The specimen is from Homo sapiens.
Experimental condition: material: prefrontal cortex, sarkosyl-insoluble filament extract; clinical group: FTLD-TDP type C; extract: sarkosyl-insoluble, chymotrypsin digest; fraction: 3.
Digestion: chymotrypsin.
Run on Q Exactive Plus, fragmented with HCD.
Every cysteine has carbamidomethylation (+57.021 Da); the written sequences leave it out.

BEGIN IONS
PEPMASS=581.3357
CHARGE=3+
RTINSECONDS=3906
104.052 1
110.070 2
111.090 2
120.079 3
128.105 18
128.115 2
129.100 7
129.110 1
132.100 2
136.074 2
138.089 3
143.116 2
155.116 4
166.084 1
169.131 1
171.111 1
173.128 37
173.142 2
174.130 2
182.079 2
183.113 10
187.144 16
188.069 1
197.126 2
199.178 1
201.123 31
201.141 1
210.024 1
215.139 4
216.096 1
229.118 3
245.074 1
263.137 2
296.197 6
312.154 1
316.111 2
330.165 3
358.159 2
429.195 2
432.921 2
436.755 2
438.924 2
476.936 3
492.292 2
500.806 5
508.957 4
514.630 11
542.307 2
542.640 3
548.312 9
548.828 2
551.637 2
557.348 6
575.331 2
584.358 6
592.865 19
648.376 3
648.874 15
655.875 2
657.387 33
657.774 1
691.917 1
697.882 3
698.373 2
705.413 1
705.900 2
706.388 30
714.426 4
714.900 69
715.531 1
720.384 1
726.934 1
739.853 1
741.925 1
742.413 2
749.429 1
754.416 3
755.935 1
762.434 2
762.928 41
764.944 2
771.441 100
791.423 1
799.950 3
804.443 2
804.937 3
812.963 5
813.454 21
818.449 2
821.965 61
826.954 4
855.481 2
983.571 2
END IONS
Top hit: VTLDEAIKITNRRVN, probability 99%
Molecular formula: C74H132N24O24
Error: +0.4 ppm
Intensity explained: 82%
Bond coverage: 10 of 14
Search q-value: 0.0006
Interpreted peaks:
- y7++, 436.76
- y8++ +K, 500.81
- y9++ +I, 557.35
- y10++ +A, 592.87
- y11++ +E, 657.39
- y12++ +D, 714.90
- y12+++, 476.94
- y13++ +L, 771.44
- y13+++, 514.63
- y14++ +T, 821.97
- y14+++, 548.31
- b2 +VT, 201.12
- b9, 983.57
- b9++, 492.29
- b13++, 755.94
- y7-NH3, 855.48
- y9-NH3++, 548.83
- y10-NH3++, 584.36
- y11-H2O++, 648.38
- y11-NH3++, 648.87
- y12-H2O++, 705.90
- y12-NH3++, 706.39
- y13-H2O++, 762.43
- y13-NH3++, 762.93
- y14-H2O++, 812.96
- y14-NH3++, 813.45
- b2-H2O, 183.11
- b3-H2O, 296.20
- a2, 173.13
- prec-H2O+++, 575.33
- internal TL-CO, 187.14
- internal TL, 215.14
- internal LD, 229.12
- internal TLD-H2O, 312.15
- internal DEA, 316.11
- internal TLD, 330.17
- internal LDE, 358.16
- internal LDEA, 429.20
- a2 isotope, 174.13